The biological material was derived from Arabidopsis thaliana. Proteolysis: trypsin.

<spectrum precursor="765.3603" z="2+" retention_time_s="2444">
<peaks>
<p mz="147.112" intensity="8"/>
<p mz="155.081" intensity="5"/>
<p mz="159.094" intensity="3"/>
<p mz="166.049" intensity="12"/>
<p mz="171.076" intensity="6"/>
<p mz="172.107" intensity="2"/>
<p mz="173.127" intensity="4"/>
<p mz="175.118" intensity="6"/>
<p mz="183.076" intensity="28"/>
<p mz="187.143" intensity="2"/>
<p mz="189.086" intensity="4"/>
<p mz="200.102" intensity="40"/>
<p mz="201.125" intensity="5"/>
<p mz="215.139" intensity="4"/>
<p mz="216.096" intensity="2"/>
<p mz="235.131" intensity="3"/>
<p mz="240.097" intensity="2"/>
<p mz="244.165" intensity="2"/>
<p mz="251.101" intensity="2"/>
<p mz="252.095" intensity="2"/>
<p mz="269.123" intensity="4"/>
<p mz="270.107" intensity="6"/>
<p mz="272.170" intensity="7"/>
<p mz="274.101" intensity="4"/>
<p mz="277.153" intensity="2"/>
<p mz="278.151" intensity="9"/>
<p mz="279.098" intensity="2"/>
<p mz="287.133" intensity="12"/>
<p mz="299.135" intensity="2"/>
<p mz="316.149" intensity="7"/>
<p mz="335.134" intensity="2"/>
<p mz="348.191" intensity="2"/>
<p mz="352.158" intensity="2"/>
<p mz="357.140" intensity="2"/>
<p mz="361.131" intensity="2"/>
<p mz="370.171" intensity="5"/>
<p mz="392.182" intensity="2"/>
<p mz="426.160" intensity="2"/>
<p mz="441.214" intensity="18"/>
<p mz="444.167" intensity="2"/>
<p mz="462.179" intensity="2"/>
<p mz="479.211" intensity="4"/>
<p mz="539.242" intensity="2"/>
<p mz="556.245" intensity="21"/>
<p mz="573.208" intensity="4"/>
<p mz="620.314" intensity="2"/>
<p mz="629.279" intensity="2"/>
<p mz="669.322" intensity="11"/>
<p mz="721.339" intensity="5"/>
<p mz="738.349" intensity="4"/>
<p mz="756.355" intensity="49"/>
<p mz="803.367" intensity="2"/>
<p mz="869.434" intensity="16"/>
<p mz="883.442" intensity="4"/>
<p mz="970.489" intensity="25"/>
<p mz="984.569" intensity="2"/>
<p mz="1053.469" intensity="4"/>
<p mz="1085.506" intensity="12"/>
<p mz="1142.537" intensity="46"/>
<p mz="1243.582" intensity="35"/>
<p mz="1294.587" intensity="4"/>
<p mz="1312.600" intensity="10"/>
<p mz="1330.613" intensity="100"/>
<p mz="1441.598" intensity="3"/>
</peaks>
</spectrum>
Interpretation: AQSTGDTISLDYMK, probability 0.99
Modifications: none; Chemical formula: C64H104N16O25S; Calculated monoisotopic mass: 1528.7079 Da; Precursor error: -1.2 ppm; Explained intensity: 83%; Backbone bonds with an ion: 12 of 13; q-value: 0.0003; Precursor neutral mass: 1528.706 Da; Order not shown by the fragments: A1-Q2
Labelled peaks:
147.112 → y1
171.076 → internal ST-H2O
172.107 → a2
183.076 → b2-NH3
187.143 → internal TI-CO
189.086 → internal ST
200.102 → b2
215.139 → internal TI
216.096 → internal QS
251.101 → internal DY-CO
269.123 → b3-H2O
270.107 → b3-NH3
274.101 → internal TGD
278.151 → y2
279.098 → internal DY
287.133 → b3
316.149 → internal SLD
361.131 → internal STGD
370.171 → b4-H2O
392.182 → internal LDY
441.214 → y3
479.211 → internal SLDY
556.245 → y4
669.322 → y5
738.349 → y6-H2O
756.355 → y6
869.434 → y7
970.489 → y8
1085.506 → y9
1142.537 → y10
1243.582 → y11
1312.600 → y12-H2O
1330.613 → y12